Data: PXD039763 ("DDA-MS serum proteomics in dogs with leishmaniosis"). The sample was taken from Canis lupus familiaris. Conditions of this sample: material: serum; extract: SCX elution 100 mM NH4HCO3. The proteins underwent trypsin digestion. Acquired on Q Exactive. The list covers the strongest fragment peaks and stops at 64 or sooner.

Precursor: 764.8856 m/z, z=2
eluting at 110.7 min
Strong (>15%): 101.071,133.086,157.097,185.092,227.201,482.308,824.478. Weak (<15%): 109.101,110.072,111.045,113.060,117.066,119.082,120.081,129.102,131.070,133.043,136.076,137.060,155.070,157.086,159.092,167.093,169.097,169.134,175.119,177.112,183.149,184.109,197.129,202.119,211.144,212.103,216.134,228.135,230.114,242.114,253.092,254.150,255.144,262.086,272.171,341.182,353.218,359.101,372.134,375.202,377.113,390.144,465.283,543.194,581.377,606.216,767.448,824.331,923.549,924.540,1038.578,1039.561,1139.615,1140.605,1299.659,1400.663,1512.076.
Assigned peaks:
| m/z | ion |
|---|---|
| 175.119 | y1 |
| 272.171 | y2 |
| 482.308 | y4 |
| 581.377 | y5 |
| 767.448 | y6 |
| 824.478 | y7 |
| 923.549 | y8 |
| 1038.578 | y9 |
| 1139.615 | y10 |
| 1299.659 | y11 |
| 230.114 | b2 |
| 390.144 | b3 |
| 606.216 | b5 |
| 255.144 | y2-NH3 |
| 465.283 | y4-NH3 |
| 212.103 | b2-H2O |
| 372.134 | b3-H2O |
| 101.071 | a1 |
| 202.119 | a2 |
| 359.101 | internal C(+57.02)TD-H2O |
| 377.113 | internal C(+57.02)TD |
| 133.043 | immonium C(cam) |
| 159.092 | immonium W |
Interpretation: (+57.02)-ATC(+57.02)TDVGWVPLPR [0.70]
Neutral mass: 1527.757 Da